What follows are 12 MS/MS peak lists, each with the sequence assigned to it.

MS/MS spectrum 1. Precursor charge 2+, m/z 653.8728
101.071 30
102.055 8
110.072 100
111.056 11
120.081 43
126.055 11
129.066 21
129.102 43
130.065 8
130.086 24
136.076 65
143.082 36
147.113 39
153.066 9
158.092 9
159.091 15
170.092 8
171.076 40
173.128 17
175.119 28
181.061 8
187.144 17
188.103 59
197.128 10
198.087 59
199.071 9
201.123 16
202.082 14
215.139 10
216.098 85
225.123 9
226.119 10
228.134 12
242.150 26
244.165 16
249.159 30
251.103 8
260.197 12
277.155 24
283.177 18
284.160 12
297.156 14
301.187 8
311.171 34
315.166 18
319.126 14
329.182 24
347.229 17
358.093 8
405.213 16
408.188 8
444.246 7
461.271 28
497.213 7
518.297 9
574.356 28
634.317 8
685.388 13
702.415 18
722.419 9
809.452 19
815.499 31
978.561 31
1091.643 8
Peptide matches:
1) NTLYLQLNSLK, probability 99%
Ion assignments: {"y1": 147.113, "y2": 260.197, "y3": 347.229, "y4": 461.271, "y5": 574.356, "y6": 702.415, "y7": 815.499, "y8": 978.561, "y9": 1091.643, "b2": 216.098, "b3": 329.182, "y1-H2O": 129.102, "y1-NH3": 130.086, "y4-NH3": 444.246, "y6-NH3": 685.388, "b2-H2O": 198.087, "b2-NH3": 199.071, "b3-H2O": 311.171, "a2": 188.103, "a3": 301.187, "internal-SL-CO": 173.128, "internal-TL-CO": 187.144, "internal-TL-H2O": 197.128, "internal-SL": 201.123, "internal-NS": 202.082, "internal-TL": 215.139, "internal-LN": 228.134, "internal-LQ": 242.150, "internal-LY-CO": 249.159, "internal-LY": 277.155, "internal-LNS-H2O": 297.156, "internal-LNS": 315.166, "internal-YLQ": 405.213, "internal-LYLQ": 518.297, "Q immonium": 101.071, "Y immonium": 136.076}

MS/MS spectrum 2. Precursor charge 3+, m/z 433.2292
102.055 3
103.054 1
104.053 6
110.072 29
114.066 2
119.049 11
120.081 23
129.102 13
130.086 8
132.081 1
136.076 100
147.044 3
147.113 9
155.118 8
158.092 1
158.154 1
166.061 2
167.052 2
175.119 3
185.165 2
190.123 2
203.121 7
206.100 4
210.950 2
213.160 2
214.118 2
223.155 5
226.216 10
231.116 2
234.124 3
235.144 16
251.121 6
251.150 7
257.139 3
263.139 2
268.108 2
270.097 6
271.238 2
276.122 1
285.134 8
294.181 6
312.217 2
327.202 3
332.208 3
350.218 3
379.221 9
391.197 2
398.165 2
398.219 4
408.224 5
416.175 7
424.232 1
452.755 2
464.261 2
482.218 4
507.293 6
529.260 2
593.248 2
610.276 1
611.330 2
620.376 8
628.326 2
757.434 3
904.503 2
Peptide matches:
1) YVMFHLVNFK, probability 99%
Ion assignments: {"y1": 147.113, "y2": 294.181, "y3": 408.224, "y4": 507.293, "y5": 620.376, "y6": 757.434, "y6^2+": 379.221, "y7": 904.503, "y7^2+": 452.755, "b2": 263.139, "y1-H2O": 129.102, "y1-NH3": 130.086, "y3-NH3": 391.197, "a2": 235.144, "internal-LV-CO": 185.165, "internal-VM-CO": 203.121, "internal-LV": 213.160, "internal-VN": 214.118, "internal-HL-CO": 223.155, "internal-VM": 231.116, "internal-HL": 251.150, "internal-FH-CO": 257.139, "internal-FH": 285.134, "internal-LVN": 327.202, "internal-HLV": 350.218, "internal-FHL": 398.219, "internal-MFH": 416.175, "internal-HLVN": 464.261, "internal-MFHL": 529.260, "M immonium": 104.053, "H immonium": 110.072, "F immonium": 120.081, "Y immonium": 136.076}

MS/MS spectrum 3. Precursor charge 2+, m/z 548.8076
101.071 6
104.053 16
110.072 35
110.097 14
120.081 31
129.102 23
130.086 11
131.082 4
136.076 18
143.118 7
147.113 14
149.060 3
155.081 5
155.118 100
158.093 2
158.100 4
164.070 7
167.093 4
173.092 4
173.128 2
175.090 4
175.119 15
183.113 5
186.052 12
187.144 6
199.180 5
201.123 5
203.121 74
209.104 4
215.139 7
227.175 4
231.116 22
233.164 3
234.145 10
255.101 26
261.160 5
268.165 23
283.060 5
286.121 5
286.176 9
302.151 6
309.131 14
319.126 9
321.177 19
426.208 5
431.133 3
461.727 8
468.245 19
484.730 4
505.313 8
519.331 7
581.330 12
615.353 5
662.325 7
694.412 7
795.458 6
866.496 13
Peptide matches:
1) VMATLLFSSK, probability 99%
Ion assignments: {"y1": 147.113, "y2": 234.145, "y3": 321.177, "y4": 468.245, "y5": 581.330, "y6": 694.412, "y7": 795.458, "y8": 866.496, "b2": 231.116, "b3": 302.151, "y1-H2O": 129.102, "y1-NH3": 130.086, "a2": 203.121, "internal-ATL-H2O": 268.165, "internal-ATL": 286.176, "M immonium": 104.053, "F immonium": 120.081}

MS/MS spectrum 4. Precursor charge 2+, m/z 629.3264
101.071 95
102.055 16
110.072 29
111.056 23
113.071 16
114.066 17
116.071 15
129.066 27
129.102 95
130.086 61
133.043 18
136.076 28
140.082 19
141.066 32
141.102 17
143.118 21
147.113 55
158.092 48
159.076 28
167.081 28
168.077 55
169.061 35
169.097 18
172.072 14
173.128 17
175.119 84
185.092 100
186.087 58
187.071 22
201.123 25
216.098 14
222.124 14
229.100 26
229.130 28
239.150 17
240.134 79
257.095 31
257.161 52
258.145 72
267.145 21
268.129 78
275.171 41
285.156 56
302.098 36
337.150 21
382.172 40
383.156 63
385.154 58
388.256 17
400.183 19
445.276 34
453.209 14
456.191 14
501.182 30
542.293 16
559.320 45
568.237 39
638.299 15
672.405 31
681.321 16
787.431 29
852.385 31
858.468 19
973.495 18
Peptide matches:
1) QGVDADINGLQK, probability 99%
Ion assignments: {"y1": 147.113, "y2": 275.171, "y3": 388.256, "y4": 445.276, "y5": 559.320, "y6": 672.405, "y7": 787.431, "y8": 858.468, "y9": 973.495, "b2": 186.087, "b3": 285.156, "b4": 400.183, "y1-H2O": 129.102, "y1-NH3": 130.086, "y2-NH3": 258.145, "y5-NH3": 542.293, "b2-H2O": 168.077, "b2-NH3": 169.061, "b3-H2O": 267.145, "b3-NH3": 268.129, "b4-H2O": 382.172, "b4-NH3": 383.156, "b5-H2O": 453.209, "b6-H2O": 568.237, "b7-H2O": 681.321, "b9-H2O": 852.385, "a1": 101.071, "a2": 158.092, "a3": 257.161, "internal-DA-CO": 159.076, "internal-NG": 172.072, "internal-DA": 187.071, "internal-DAD": 302.098}

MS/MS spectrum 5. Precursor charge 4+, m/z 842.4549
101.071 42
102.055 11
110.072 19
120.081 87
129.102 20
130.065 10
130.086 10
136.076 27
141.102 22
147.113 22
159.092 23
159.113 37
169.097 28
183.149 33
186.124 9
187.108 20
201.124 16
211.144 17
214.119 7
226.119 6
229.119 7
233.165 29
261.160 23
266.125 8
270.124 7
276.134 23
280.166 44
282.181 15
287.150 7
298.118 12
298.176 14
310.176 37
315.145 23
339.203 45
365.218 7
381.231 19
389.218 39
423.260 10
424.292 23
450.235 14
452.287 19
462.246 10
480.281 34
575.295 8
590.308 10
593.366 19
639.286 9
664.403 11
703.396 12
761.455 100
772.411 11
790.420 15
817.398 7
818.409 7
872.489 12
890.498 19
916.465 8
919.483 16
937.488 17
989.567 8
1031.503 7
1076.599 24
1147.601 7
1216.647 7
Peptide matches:
1) IFQWQNVDLPGGLHQLSFPLSVEPALGIYK, probability 99%
Ion assignments: {"y1": 147.113, "y2": 310.176, "y3": 423.260, "y4": 480.281, "y5": 593.366, "y6": 664.403, "y7": 761.455, "y7^2+": 381.231, "y8": 890.498, "y9": 989.567, "y10": 1076.599, "b2": 261.160, "b3": 389.218, "b4": 575.295, "b6": 817.398, "b7": 916.465, "b8": 1031.503, "y1-H2O": 129.102, "y1-NH3": 130.086, "y8-H2O": 872.489, "a2": 233.165, "internal-PA-CO": 141.102, "internal-SV-CO": 159.113, "internal-PA": 169.097, "internal-LP-CO": 183.149, "internal-NV-CO": 186.124, "internal-SV": 187.108, "internal-LS": 201.124, "internal-LP": 211.144, "internal-NV": 214.119, "internal-DL": 229.119, "internal-HQ": 266.125, "internal-FQ": 276.134, "internal-PLS-H2O": 280.166, "internal-PAL": 282.181, "internal-QW-CO": 287.150, "internal-PLS": 298.176, "internal-QW": 315.145, "internal-PALG": 339.203, "internal-PALGI": 452.287, "internal-PGGLH": 462.246, "internal-PGGLHQ": 590.308, "Q immonium": 101.071, "E immonium": 102.055, "H immonium": 110.072, "F immonium": 120.081, "Y immonium": 136.076, "W immonium": 159.092}

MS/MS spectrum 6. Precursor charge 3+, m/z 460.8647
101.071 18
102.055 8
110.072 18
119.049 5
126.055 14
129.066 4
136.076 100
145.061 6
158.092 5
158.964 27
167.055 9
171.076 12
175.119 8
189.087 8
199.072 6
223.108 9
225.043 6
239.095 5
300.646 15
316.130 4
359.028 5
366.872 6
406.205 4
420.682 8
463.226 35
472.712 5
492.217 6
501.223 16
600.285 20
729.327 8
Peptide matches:
1) ESYGSQEHGSGSR, probability 99%
Ion assignments: {"y1": 175.119, "y4": 406.205, "y5": 463.226, "y6": 600.285, "y6^2+": 300.646, "y7": 729.327, "y9^2+": 472.712, "y10^2+": 501.223, "y1-NH3": 158.092, "y8-NH3^2+": 420.682, "y10-H2O^2+": 492.217, "b2-H2O": 199.072, "a1": 102.055, "a2": 189.087, "internal-GS": 145.061, "Q immonium": 101.071, "H immonium": 110.072, "Y immonium": 136.076}

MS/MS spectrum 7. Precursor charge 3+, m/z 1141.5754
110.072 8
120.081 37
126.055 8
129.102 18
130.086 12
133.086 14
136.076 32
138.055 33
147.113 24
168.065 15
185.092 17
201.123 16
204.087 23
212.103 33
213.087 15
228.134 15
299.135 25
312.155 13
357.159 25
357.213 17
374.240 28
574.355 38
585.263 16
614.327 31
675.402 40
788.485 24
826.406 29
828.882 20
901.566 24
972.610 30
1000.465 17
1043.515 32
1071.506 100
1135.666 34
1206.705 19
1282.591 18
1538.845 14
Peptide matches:
1) DTLQRPDSSAPNSGTAGMVETTAYALLTSLNLK, probability 90%
Ion assignments: {"y1": 147.113, "y3": 374.240, "y5": 574.355, "y6": 675.402, "y7": 788.485, "y8": 901.566, "y9": 972.610, "y10": 1135.666, "y11": 1206.705, "b5": 614.327, "b7": 826.406, "b9": 1000.465, "b10": 1071.506, "b12": 1282.591, "y1-H2O": 129.102, "y1-NH3": 130.086, "y3-NH3": 357.213, "b3-H2O": 312.155, "a10": 1043.515, "internal-PD-CO": 185.092, "internal-SL": 201.123, "internal-PN": 212.103, "internal-PD": 213.087, "internal-LN": 228.134, "internal-PNS": 299.135, "Y immonium": 136.076}

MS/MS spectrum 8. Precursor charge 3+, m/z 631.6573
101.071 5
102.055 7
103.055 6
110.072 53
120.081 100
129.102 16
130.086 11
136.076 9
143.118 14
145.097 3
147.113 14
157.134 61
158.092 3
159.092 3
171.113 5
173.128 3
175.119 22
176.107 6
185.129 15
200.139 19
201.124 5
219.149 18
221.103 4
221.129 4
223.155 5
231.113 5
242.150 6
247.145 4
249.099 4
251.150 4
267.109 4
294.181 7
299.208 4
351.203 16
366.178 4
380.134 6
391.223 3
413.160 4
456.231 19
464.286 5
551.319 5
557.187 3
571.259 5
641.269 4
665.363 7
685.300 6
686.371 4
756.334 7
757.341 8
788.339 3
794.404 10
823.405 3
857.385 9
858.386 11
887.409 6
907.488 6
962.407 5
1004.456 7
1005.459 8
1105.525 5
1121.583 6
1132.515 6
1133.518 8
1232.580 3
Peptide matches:
1) VFM(ox)QHIDVLENSLGFK, probability 99%
Ion assignments: {"y1": 147.113, "y2": 294.181, "y3": 351.203, "y3^2+": 176.107, "y4": 464.286, "y5": 551.319, "y6": 665.363, "y7": 794.404, "y8": 907.488, "y10": 1121.583, "y12^2+": 686.371, "b2": 247.145, "b7": 887.409, "y1-H2O": 129.102, "y1-NH3": 130.086, "b7-CH4SO": 823.405, "a2": 219.149, "internal-LG-CO": 143.118, "internal-LG": 171.113, "internal-SL-CO": 173.128, "internal-SL": 201.124, "internal-HI-CO": 223.155, "internal-HI": 251.150, "internal-HID": 366.178, "internal-M(ox)QH": 413.160, "Q immonium": 101.071, "E immonium": 102.055, "H immonium": 110.072, "F immonium": 120.081}

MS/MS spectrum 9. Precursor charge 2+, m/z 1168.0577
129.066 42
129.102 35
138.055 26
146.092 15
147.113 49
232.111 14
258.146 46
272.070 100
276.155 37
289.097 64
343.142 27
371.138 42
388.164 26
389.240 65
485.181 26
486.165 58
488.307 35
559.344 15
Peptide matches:
1) QC(cam)VDSTLTDEDKQNAAAVIEK, probability 90%
Ion assignments: {"y1": 147.113, "y2": 276.155, "y3": 389.240, "y4": 488.307, "y5": 559.344, "b2": 289.097, "b3": 388.164, "y1-H2O": 129.102, "y2-H2O": 258.146, "b2-NH3": 272.070, "b3-NH3": 371.138, "b4-H2O": 485.181, "b4-NH3": 486.165}

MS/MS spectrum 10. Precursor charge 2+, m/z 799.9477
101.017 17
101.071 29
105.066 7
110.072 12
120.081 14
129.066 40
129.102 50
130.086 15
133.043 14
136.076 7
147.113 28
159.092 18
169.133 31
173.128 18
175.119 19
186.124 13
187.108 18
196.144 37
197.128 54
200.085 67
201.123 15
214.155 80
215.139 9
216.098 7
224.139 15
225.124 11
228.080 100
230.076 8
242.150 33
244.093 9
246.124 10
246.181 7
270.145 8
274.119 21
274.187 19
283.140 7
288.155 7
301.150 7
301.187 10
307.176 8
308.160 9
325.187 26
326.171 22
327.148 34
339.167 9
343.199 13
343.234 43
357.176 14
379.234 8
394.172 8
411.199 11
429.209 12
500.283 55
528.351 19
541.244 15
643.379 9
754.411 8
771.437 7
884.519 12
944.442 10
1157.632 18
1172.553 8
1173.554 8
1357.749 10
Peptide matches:
1) QITVSWLQDGKPVK, probability 99%
Ion assignments: {"y1": 147.113, "y2": 246.181, "y3": 343.234, "y5": 528.351, "y6": 643.379, "y7": 771.437, "y8": 884.519, "y10": 1157.632, "y12": 1357.749, "b2": 242.150, "b3": 343.199, "y1-H2O": 129.102, "y1-NH3": 130.086, "y7-NH3": 754.411, "b2-H2O": 224.139, "b2-NH3": 225.124, "b3-H2O": 325.187, "b3-NH3": 326.171, "a1": 101.071, "a2": 214.155, "internal-TVS-H2O": 270.145, "internal-TVS": 288.155, "internal-DGK": 301.150, "internal-LQD": 357.176, "internal-QDGK": 429.209, "W immonium": 159.092}

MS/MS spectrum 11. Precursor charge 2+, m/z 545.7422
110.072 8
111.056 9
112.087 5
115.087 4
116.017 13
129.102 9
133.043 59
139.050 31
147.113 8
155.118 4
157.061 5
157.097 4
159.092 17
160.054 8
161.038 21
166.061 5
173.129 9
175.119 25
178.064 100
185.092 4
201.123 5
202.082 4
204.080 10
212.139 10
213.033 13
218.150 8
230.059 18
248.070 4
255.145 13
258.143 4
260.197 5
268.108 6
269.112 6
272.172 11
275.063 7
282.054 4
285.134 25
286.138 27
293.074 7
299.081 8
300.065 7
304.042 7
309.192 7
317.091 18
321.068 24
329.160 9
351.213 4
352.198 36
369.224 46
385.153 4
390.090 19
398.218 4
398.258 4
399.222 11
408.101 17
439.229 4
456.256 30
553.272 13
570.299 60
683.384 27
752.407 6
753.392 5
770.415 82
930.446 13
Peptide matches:
1) C(cam)C(cam)SINSPPR, probability 99%
Ion assignments: {"y1": 175.119, "y2": 272.172, "y3": 369.224, "y4": 456.256, "y5": 570.299, "y6": 683.384, "y7": 770.415, "y8": 930.446, "b2": 321.068, "b3": 408.101, "y2-NH3": 255.145, "y3-H2O": 351.213, "y3-NH3": 352.198, "y4-NH3": 439.229, "y5-NH3": 553.272, "y7-H2O": 752.407, "y7-NH3": 753.392, "b3-H2O": 390.090, "a1": 133.043, "a2": 293.074, "internal-SP-CO": 157.097, "internal-SI-CO": 173.129, "internal-SP": 185.092, "internal-SI": 201.123, "internal-NS": 202.082, "internal-C(cam)S-H2O": 230.059, "internal-C(cam)S": 248.070, "R-NH3 immonium": 112.087}

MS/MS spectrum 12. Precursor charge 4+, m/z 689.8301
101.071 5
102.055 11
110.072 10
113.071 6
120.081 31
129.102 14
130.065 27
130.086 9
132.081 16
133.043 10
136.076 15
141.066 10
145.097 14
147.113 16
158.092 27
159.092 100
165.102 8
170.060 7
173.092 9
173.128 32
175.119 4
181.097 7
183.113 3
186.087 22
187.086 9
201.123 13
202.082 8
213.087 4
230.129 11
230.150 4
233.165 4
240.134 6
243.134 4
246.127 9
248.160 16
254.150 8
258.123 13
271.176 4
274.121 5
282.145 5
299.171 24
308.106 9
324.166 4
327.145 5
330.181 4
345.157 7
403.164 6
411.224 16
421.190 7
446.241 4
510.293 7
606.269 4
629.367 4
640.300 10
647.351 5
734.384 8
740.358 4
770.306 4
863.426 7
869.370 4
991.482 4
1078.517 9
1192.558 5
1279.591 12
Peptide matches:
1) NALFC(cam)LETAWASISNSQESHVYTK, probability 99%
Ion assignments: {"y1": 147.113, "y2": 248.160, "y3": 411.224, "y4": 510.293, "y5": 647.351, "y6": 734.384, "y7": 863.426, "y8": 991.482, "y9": 1078.517, "y10": 1192.558, "y11": 1279.591, "y11^2+": 640.300, "y13^2+": 740.358, "b2": 186.087, "b3": 299.171, "b4": 446.241, "b5": 606.269, "y1-H2O": 129.102, "y1-NH3": 130.086, "y2-H2O": 230.150, "b3-NH3": 282.145, "a2": 158.092, "a3": 271.176, "internal-TA-CO": 145.097, "internal-TA": 173.092, "internal-SI-CO": 173.128, "internal-SI-H2O": 183.113, "internal-SI": 201.123, "internal-SN": 202.082, "internal-AW-CO": 230.129, "internal-LE": 243.134, "internal-C(cam)L-CO": 246.127, "internal-AW": 258.123, "internal-C(cam)L": 274.121, "internal-FC(cam)": 308.106, "internal-SHV": 324.166, "internal-WAS-H2O": 327.145, "internal-WAS": 345.157, "internal-C(cam)LE": 403.164, "internal-LFC(cam)": 421.190, "Q immonium": 101.071, "E immonium": 102.055, "H immonium": 110.072, "F immonium": 120.081, "C(cam) immonium": 133.043, "Y immonium": 136.076, "W immonium": 159.092}

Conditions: Organism of origin: Rattus norvegicus. Cleaved with trypsin.